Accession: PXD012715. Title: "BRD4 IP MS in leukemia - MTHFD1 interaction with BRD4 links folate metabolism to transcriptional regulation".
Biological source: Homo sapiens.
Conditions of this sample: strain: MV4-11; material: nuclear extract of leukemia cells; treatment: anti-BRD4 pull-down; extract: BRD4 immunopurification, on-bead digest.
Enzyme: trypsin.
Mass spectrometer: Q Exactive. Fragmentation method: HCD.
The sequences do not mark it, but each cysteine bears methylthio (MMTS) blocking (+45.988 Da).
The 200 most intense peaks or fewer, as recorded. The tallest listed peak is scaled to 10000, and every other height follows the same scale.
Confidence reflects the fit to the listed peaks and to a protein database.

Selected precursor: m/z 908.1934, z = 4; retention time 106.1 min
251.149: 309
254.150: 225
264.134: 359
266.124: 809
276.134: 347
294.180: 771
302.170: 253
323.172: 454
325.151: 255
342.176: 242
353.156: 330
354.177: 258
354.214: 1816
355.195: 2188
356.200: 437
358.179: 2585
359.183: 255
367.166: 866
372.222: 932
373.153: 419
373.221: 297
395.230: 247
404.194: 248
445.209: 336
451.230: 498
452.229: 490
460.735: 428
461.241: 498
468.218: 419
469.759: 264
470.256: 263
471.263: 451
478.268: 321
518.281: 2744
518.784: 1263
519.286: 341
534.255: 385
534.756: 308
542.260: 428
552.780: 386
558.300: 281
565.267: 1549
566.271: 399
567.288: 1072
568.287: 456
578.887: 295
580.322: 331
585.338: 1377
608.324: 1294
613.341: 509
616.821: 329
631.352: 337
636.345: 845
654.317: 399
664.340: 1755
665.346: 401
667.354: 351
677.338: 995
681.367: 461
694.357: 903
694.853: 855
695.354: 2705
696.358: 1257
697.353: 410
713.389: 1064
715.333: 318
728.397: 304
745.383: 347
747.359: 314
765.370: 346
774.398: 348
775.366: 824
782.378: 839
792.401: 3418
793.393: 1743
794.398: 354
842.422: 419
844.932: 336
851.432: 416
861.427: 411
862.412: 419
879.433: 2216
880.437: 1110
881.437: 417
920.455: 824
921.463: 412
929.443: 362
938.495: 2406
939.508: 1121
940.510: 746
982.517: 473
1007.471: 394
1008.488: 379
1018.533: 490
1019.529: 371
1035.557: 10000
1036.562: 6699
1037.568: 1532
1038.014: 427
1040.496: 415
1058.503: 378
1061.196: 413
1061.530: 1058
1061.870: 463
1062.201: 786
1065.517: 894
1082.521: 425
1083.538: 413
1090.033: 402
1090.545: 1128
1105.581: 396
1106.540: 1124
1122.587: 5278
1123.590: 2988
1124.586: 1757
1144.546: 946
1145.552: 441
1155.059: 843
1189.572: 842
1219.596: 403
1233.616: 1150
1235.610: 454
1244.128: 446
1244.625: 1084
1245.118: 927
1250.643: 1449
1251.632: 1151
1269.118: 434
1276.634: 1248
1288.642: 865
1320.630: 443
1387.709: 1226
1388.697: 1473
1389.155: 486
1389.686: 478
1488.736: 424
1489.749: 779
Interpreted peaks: 1035.557 = y9, 1036.562 = y9 iso1, 1122.587 = y10, 792.401 = y14-18^2+, 1123.590 = y10 iso1, 518.281 = y9^2+, 695.354 = int(PLM(ox)IHS), 358.179 = int(PLM(ox)), 938.495 = y8, 355.195 = y3-17, 354.214 = y3-18, 1124.586 = y10 iso2, 664.340 = int(PPQQNV), 565.267 = int(PPQQN), 1037.568 = y9 iso2, 1250.643 = y11, 585.338 = y5, 608.324 = int(PLM(ox)IH), 518.784 = y9^2+ iso1, 696.358 = int(PLM(ox)IHS) iso1, 1387.709 = y12, 1233.616 = y11-17, 567.288 = int(PQQNV), 713.389 = y6, 372.222 = y3, 694.357 = y12^2+, 367.166 = b4-18, 694.853 = y12^2+ iso1, 1155.059 = y20-17^2+, 451.230 = int(PPQQ), 461.241 = y8-17^2+, 1018.533 = y9-17, 982.517 = y17^2+, 568.287 = int(PQQNV) iso1, 323.172 = int(PPQ), 471.263 = int(PLM(ox)I), 356.200 = y3-17 iso1, 542.260 = int(PSPLM(ox)), 1038.014 = y18-17^2+, 1082.521 = y28^3+, 1488.736 = y13, 468.218 = int(PQQN), 373.153 = int(PQM(ox)), 1090.033 = y19^2+, 665.346 = int(PPQQNV) iso1, 566.271 = int(PPQQN) iso1, 1105.581 = y10-17, 1019.529 = y9-17 iso1, 519.286 = y9^2+ iso2, 844.932 = y15^2+, 445.209 = int(SPLM(ox)), 353.156 = int(HQS), 616.821 = y11-18^2+, 373.221 = y3 iso1, 469.759 = y8^2+, 354.177 = int(PQQ), 359.183 = int(PLM(ox)) iso1, 302.170 = int(SLT), 404.194 = int(QFQ), 395.230 = int(PSPL), 342.176 = int(QNV)
Proposed peptide: EAPSPLM(ox)IHSPQM(ox)SQFQSLTHQSPPQQNVQPK
Assignment confidence: very likely
Modified residues: oxidation on M7 and oxidation on M13 | Theoretical neutral mass: 3628.7403 Da | Precursor error: +1.2 ppm | Backbone bonds with an ion: 13 of 31 | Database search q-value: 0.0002 | Species: Homo sapiens